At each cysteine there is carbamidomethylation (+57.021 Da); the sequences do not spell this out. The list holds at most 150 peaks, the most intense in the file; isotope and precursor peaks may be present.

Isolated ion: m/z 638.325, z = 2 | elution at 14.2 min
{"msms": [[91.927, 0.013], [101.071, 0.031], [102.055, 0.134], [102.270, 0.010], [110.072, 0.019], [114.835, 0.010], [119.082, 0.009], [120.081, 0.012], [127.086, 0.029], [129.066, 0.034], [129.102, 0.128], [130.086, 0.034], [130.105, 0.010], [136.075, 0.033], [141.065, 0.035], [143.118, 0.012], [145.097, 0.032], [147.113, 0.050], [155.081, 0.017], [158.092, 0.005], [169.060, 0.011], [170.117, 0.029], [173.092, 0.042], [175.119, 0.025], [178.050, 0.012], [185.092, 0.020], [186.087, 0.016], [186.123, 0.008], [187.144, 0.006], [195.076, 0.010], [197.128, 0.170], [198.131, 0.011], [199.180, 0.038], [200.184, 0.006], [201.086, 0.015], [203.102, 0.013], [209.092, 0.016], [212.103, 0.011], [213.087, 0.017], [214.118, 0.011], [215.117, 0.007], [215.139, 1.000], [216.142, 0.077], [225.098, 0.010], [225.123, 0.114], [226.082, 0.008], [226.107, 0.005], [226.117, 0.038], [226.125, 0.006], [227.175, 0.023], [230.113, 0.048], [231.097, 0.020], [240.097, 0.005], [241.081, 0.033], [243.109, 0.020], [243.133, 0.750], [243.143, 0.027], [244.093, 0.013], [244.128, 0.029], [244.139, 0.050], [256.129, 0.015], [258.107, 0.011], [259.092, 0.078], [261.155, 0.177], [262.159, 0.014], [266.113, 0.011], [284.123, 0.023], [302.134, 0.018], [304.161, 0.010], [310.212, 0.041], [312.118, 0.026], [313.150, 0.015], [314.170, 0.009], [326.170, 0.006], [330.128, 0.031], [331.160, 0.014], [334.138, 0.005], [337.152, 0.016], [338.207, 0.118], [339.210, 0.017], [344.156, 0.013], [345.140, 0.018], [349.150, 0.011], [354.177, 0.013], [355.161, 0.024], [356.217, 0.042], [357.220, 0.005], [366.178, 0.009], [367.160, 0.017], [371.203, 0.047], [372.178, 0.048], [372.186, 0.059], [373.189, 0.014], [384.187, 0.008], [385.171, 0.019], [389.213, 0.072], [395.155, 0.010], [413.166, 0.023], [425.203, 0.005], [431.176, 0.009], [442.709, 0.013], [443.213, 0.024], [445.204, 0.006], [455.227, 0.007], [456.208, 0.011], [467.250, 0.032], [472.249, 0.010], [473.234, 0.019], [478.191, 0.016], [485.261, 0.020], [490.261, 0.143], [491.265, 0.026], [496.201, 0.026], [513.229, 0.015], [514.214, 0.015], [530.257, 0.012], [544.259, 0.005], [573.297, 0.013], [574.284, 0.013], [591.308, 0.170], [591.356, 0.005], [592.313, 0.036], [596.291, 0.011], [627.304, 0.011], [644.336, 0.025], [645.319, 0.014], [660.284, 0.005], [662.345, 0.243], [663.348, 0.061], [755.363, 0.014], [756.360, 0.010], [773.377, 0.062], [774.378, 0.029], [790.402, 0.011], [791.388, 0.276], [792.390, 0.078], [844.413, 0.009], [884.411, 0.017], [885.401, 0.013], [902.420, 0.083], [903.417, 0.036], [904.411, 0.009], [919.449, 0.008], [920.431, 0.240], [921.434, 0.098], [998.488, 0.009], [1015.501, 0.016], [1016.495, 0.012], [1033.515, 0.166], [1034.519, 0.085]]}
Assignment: ELLEQ[Deamidated]ATTQNK (confidence 99%)
Modified residues: deamidation on Q5 | Elemental formula: C53H90N14O22 | Matched intensity: 82% | Backbone bonds with an ion: 9 of 10 | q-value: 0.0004 | Residues the ladder does not order: E1-L2
Annotated peaks:
ion	m/z
y1	147.113
y2	261.155
y3	389.213
y4	490.261
y5	591.308
y6	662.345
y7	791.388
y8	920.431
y9	1033.515
b2	243.133
b3	356.217
b4	485.261
b9	1015.501
y1-H2O	129.102
y1-NH3	130.086
y2-H2O	243.143
y2-NH3	244.128
y3-H2O	371.203
y3-NH3	372.186
y4-H2O	472.249
y4-NH3	473.234
y5-H2O	573.297
y5-NH3	574.284
y6-H2O	644.336
y6-NH3	645.319
y7-H2O	773.377
y8-H2O	902.420
b2-H2O	225.123
b3-H2O	338.207
b4-H2O	467.250
b5-H2O	596.291
a1	102.055
a2	215.139
int AT-CO	145.097
int AT-H2O	155.081
int AT	173.092
int TT-H2O	185.092
int LL-CO	199.180
int Q[Deamidated]A	201.086
int TT	203.102
int TQ-H2O	212.103
int LL	227.175
int TQ	230.113
int EQ[Deamidated]-CO	231.097
int EQ[Deamidated]-H2O	241.081
int QN	243.109
int EQ[Deamidated]	259.092
int Q[Deamidated]AT-H2O	284.123
int Q[Deamidated]AT	302.134
int EQ[Deamidated]A-H2O	312.118
int TTQ-H2O	313.150
int EQ[Deamidated]A	330.128
int TTQ	331.160
int TQN	344.156
int LEQ[Deamidated]	372.178
int EQ[Deamidated]AT	431.176
int LEQ[Deamidated]A	443.213
int TTQN	445.204
imm(Q)	101.071
y1-H2O M+1	130.105
int LL-CO M+1	200.184
a2 M+1	216.142
y2 M+1	262.159
b3-H2O M+1	339.210
b3 M+1	357.220
y3-NH3 M+1	373.189
y4 M+1	491.265
y5 M+1	592.313
y6 M+1	663.348
y7-H2O M+1	774.378
y7 M+1	792.390
y8-H2O M+1	903.417
y8 M+1	921.434
y9 M+1	1034.519

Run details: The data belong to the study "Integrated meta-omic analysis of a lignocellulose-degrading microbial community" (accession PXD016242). Recorded for this sample: organism: SEM1b microbial consortium (Ruminiclostridium thermocellum, Coprothermobacter proteolyticus, Methanothermobacter thermautotrophicus and others); material: cells from culture; medium: spruce cellulose medium; time: 13 h. The digesting enzyme was trypsin. The peptide ions were fragmented by HCD; the mass spectrometer was Q Exactive.